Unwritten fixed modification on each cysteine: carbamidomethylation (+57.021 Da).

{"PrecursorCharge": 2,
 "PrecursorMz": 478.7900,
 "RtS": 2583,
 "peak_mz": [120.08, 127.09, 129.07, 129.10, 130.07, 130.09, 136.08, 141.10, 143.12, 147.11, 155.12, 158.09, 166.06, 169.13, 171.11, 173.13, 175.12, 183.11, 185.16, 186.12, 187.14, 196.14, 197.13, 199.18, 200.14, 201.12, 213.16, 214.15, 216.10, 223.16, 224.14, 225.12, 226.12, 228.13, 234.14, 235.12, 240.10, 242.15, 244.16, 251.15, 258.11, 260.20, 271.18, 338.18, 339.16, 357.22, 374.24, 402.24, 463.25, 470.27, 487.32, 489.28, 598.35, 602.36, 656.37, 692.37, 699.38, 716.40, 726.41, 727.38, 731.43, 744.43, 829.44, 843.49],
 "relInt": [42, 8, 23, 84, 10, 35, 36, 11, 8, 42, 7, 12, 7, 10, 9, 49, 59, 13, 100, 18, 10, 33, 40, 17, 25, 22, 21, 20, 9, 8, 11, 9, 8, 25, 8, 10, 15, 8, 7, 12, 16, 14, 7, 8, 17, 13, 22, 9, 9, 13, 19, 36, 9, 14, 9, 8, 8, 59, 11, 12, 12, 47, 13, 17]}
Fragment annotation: a2 (185.16); y1-H2O (129.10); y6 (744.43); y1 (147.11); y1-NH3 (130.09); y3 (374.24); b2 (213.16); y4 (487.32); y7 (843.49); y2 (260.20); y3-NH3 (357.22); y6-H2O (726.41); y5-NH3 (598.35); y4²⁺ (244.16)
Candidates:
1. LVEQLNLK, very high
Molecular formula: C43H77N11O13; Mass error: -5.0 ppm; Observed mass: 955.565 Da; Residues the ladder does not order: E3-Q4

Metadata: Species sampled: Mus musculus. Protease for the digest: trypsin. The mass spectrometer used was Q Exactive HF, with HCD as the fragmentation method.